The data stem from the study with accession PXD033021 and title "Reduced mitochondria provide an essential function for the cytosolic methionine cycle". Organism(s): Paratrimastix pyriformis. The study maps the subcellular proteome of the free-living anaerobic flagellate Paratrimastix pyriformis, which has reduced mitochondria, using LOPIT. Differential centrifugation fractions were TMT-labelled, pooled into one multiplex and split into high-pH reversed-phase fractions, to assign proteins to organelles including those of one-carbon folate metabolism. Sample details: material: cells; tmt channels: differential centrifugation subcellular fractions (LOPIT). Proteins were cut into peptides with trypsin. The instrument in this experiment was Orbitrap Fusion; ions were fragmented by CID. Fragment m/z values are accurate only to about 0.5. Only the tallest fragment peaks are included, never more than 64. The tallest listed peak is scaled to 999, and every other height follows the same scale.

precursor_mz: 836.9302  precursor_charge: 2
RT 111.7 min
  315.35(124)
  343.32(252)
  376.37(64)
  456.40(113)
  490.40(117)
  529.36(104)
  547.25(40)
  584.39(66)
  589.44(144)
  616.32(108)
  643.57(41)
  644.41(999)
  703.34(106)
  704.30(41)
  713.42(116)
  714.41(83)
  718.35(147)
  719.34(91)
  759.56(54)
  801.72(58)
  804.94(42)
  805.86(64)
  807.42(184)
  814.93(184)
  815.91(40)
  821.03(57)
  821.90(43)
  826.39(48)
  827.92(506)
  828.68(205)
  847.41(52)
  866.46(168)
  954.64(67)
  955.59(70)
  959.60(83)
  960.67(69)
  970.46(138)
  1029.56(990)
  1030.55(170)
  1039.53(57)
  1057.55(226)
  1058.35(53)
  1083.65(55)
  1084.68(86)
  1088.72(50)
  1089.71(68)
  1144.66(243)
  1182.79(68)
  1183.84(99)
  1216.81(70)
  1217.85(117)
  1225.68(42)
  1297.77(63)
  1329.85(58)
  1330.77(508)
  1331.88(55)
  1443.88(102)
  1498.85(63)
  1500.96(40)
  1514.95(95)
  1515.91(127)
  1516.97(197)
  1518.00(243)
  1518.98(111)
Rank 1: (tmt)-LWDYYSPATATR, secure
Modifications: a TMT 6/10/11-plex tag on the N-terminus | Precursor mass error: -0.1 ppm | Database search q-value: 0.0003 | Observed mass: 1671.846 Da
Matched peaks:
315.35	a1
343.32	b1
529.36	b2
616.32	y6 or a3
644.41	b3
703.34	y7
704.30	y7+i
807.42	b4
827.92	parent-H2O^2
866.46	y8
970.46	b5
1029.56	y9
1030.55	y9+i
1039.53	b6-H2O
1057.55	b6
1144.66	y10
1225.68	b8
1330.77	y11
1331.88	y11+i
1498.85	b11